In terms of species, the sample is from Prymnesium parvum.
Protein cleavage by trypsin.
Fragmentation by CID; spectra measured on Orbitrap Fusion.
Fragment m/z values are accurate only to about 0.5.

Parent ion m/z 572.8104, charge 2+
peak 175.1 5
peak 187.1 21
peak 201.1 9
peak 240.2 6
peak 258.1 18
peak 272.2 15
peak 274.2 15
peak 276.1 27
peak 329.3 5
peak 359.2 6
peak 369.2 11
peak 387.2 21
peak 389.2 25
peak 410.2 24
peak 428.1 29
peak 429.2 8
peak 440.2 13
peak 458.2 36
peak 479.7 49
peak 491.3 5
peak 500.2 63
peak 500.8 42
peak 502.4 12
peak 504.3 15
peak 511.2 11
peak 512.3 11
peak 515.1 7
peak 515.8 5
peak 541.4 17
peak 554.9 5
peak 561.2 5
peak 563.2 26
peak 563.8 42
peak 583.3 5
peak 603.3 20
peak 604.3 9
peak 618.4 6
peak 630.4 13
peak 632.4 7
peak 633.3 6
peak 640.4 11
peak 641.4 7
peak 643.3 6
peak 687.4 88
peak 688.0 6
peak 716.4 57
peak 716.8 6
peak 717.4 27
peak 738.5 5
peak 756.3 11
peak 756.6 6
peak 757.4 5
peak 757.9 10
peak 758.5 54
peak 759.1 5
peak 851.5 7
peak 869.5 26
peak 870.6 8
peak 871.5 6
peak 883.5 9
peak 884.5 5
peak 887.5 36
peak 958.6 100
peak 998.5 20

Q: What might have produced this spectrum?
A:
- SVAEAGQLLEK 99%

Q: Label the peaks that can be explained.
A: 187.1 -> b2; 240.2 -> b3-H2O; 258.1 -> b3; 276.1 -> y2; 359.2 -> a4; 369.2 -> b4-H2O; 387.2 -> b4; 389.2 -> y3; 440.2 -> b5-H2O; 458.2 -> b5; 479.7 -> y9^2+; 502.4 -> y4; 515.1 -> b6; 563.8 -> p-H2O^2+; 630.4 -> y5; 643.3 -> b7; 687.4 -> y6; 738.5 -> b8-H2O; 756.3 -> b8; 758.5 -> y7; 851.5 -> b9-H2O; 869.5 -> b9; 870.6 -> b9 isotope; 887.5 -> y8; 958.6 -> y9; 998.5 -> b10

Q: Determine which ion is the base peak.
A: m/z 958.6 is assigned as y9, that is, the last 9 residues (AEAGQLLEK), charge 1+.

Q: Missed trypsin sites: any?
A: Zero.

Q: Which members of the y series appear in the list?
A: y2, y3, y4, y5, y6, y7, y8 and y9.